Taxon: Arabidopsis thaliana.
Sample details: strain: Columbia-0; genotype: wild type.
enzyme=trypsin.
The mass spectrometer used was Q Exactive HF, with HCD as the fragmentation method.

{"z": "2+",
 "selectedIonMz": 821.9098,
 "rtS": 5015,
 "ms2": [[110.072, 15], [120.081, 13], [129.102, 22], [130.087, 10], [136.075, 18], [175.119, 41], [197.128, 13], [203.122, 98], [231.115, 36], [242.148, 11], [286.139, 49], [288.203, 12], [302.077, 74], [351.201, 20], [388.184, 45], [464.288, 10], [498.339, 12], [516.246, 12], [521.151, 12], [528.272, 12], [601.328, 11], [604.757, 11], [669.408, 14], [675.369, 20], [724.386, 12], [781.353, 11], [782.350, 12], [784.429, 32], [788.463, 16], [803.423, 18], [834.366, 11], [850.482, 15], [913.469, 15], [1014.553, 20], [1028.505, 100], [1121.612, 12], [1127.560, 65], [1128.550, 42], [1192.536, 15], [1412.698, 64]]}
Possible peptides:
  MVN[Deamidated]GLVDEDGNPLLR	0.98
Mods: deamidation on N3; Molecular formula: C69H115N19O25S; Theoretical neutral mass: 1641.8032 Da; Precursor error: +1.1 ppm; Share of listed intensity explained: 52%; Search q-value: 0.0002; Order not fixed by the main ion series: M1-V2, N3-L5, G10-N11, P12-L13
Assignments: 1028.505 [y9], 203.122 [a2], 1127.560 [y10], 1412.698 [y13], 286.139 [internal-N[Deamidated]GL], 175.119 [y1], 231.115 [b2], 784.429 [y7], 913.469 [y8], 669.408 [y6], 498.339 [y4], 288.203 [y2], 516.246 [b5]